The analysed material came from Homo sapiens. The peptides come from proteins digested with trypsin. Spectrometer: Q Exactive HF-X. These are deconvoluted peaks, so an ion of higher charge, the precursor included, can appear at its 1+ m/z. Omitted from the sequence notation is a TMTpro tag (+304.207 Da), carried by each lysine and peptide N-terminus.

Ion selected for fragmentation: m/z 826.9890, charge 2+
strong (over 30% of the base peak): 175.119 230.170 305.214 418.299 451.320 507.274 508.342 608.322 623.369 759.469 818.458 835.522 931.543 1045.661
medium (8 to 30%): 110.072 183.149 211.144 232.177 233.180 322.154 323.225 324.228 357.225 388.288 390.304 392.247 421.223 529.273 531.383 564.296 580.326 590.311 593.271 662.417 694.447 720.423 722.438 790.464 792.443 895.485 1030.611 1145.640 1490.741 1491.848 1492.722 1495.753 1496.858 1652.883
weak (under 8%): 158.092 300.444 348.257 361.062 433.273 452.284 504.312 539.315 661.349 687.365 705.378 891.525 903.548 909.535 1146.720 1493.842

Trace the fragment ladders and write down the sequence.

Precursor neutral mass is 1651.963 Da (m/z 826.9890, charge state 2+).

y series, read from the C-terminus, starting from water plus a proton (19.018):
y1 451.320: +432.302 = K(+304.21)
y2 508.342: +57.022 = G
y3 623.369: +115.027 = D
y4 722.438: +99.069 = V
y5 835.522: +113.084 = L/I
y7 1045.661: +210.139 = a mass that would fit L/I + P
Step from the last y ion to MH+: 607.31 = a gap of unknown composition

The b series goes from the N-terminus, and its starting value is a proton (1.007):
b1 392.247: +391.240 = S with the terminal +304.21
b2 507.274: +115.027 = possibly D
b3 608.322: +101.048 = T
b4 705.378: +97.056 = P
b5 818.458: +113.080 = L/I
b6 931.543: +113.085 = L/I
b7 1030.611: +99.068 = V
b8 1145.640: +115.029 = D
MH+ less water exceeds the last b ion by 489.32, corresponding to a mass that would fit G + K(+304.21)

Sequence with mass gaps: S[115.027]TPLLVDGK. Any L could be I.

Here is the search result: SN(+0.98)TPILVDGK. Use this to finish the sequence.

115.027 = N(+0.98) (calculated 115.027)
Its calculated mass is 1651.964 Da, and the precursor gives 1651.963.

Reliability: 99%
Fragment annotation:
  507.274 b2
  508.342 y2
  608.322 b3
  818.458 b5
  623.369 y3
  305.214 whole tag
  931.543 b6
  451.320 y1
  1045.661 y7
  835.522 y5
  1145.640 b8
  722.438 y4
  790.464 a5
  1030.611 b7
  392.247 b1
  580.326 a3
  324.228 int. PIL
  211.144 int. PI
  183.149 int. PI-CO
  590.311 b3-H2O
  903.548 a6
  687.365 b4-H2O
  705.378 b4